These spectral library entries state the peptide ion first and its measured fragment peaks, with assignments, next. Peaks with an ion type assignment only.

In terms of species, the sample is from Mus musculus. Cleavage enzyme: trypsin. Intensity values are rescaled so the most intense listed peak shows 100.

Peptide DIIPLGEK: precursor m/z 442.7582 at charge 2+
mz=656.397 h=32 ann=y6 / mz=638.387 h=3 ann=y6-18 / mz=543.313 h=73 ann=y5 /
mz=525.304 h=5 ann=y5-18 / mz=446.261 h=9 ann=y4 / mz=397.209 h=12 ann=int(PLGE) /
mz=333.176 h=21 ann=y3 / mz=272.163 h=5 ann=y5^2+ / mz=268.166 h=4 ann=int(PLG) /
mz=258.142 h=3 ann=y2-18 / mz=229.118 h=39 ann=b2 / mz=211.108 h=4 ann=b2-18 /
mz=201.123 h=100 ann=a2 / mz=147.113 h=11 ann=y1 / mz=130.087 h=5 ann=y1-17 /
mz=129.102 h=18 ann=y1-18 / mz=102.055 h=8 ann=immonium E
Probability: 99%